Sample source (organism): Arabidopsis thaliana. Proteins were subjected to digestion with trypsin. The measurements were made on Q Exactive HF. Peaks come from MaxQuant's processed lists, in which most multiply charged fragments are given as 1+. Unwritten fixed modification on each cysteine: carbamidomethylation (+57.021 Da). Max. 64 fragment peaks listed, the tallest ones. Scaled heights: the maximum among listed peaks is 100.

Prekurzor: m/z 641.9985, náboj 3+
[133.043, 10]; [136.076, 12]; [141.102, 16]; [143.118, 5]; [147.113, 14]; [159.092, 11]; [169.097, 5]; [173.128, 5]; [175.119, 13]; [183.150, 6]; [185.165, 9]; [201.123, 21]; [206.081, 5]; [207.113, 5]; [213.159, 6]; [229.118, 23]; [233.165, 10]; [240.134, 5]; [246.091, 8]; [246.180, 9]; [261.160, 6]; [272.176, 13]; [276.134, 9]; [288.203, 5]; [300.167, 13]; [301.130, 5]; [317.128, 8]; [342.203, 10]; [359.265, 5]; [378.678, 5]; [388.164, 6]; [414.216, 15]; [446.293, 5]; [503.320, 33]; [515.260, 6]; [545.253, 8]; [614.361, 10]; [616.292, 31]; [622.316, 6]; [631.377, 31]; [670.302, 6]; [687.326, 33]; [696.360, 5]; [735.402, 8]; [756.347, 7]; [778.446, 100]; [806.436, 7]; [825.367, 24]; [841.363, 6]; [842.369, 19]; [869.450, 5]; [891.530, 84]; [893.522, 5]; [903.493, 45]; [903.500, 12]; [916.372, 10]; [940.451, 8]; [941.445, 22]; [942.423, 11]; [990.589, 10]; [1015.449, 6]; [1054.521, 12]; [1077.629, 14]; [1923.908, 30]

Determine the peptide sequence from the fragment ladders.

Precursor: m/z 641.9985; charge: 3+; neutral mass: 1922.974 Da.

The y ladder begins at 19.018 (water plus a proton) and is read from the C-terminus:
y1 147.113: +128.095 = K
y2 246.180: +99.067 = V
y3 359.265: +113.085 = L/I
y4 446.293: +87.028 = S
y5 503.320: +57.027 = G
y6 631.377: +128.057 = Q
y7 778.446: +147.069 = F
y8 891.530: +113.084 = L/I
y9 990.589: +99.059 = V
y10 1077.629: +87.040 = S
Going from the last y ion to the whole peptide (MH+): 846.35 = residues not identified by this step

Beginning at a proton (1.007), read the b ions from the N-terminus:
b2 300.167: +299.160 = possibly L/I + W (order not shown)
b3 414.216: +114.049 = N
b4 545.253: +131.037 = M
b5 616.292: +71.039 = A
b6 687.326: +71.034 = A

Across the two ladders, b 687.326 to the complement of y 1077.629: 160.03 = C(+57.02)

Partial sequence: [299.160]NMAACSVLFQGSLVK. L is written for L/I.

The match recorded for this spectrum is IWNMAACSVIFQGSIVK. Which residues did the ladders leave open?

299.160 Da is IW, whose residues add up to 299.163.
Whole peptide: calculated 1922.975 Da, measured 1922.974.

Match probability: 99%
Assigned peaks: 778.45: y7; 891.53: y8; 687.33: b6; 503.32: y5; 631.38: y6; 616.29: b5; 201.12: int. SI; 414.22: b3; 147.11: y1; 1077.63: y10; 300.17: b2; 272.18: a2; 159.09: imm W; 133.04: imm C(cam); 916.37: b8-H2O; 990.59: y9; 233.17: int. IF-CO; 276.13: int. FQ; 246.18: y2; 185.17: int. VI-CO; 246.09: int. NM; 317.13: int. NMA; 545.25: b4; 670.30: b6-NH3; 261.16: int. IF; 213.16: int. VI; 388.16: int. NMAA; 1015.45: b9-H2O; 359.27: y3; 173.13: int. SI-CO; 446.29: y4; 301.13: int. WN